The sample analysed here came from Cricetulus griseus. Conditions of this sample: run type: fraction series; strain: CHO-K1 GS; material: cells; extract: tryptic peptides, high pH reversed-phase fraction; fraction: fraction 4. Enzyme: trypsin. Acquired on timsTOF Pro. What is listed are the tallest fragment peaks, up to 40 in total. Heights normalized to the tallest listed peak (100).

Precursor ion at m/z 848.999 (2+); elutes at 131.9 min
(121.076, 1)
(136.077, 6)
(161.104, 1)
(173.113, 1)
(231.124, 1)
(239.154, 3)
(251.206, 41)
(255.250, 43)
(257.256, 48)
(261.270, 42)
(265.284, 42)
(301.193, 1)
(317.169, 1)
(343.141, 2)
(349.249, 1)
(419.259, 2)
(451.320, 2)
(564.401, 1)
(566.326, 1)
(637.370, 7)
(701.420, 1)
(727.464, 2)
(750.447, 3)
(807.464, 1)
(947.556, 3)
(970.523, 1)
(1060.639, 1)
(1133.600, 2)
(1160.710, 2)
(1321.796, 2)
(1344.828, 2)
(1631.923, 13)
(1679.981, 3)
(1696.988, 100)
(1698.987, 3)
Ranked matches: {"(tmtpro)-NFAIGYYLK(tmtpro)": "good, 90%"}
Modified residues: a TMTpro tag on the N-terminus and a TMTpro tag on K9; Calculated mass: 1695.9845 Da; Intensity explained: 35%; Precursor neutral mass: 1695.983 Da
Ion assignments:
136.08	imm(Y)
419.26	b1
451.32	y1
564.40	y2
566.33	b2
637.37	b3
727.46	y3
750.45	b4
807.46	b5
947.56	y5
970.52	b6
1060.64	y6
1133.60	b7
1696.99	prec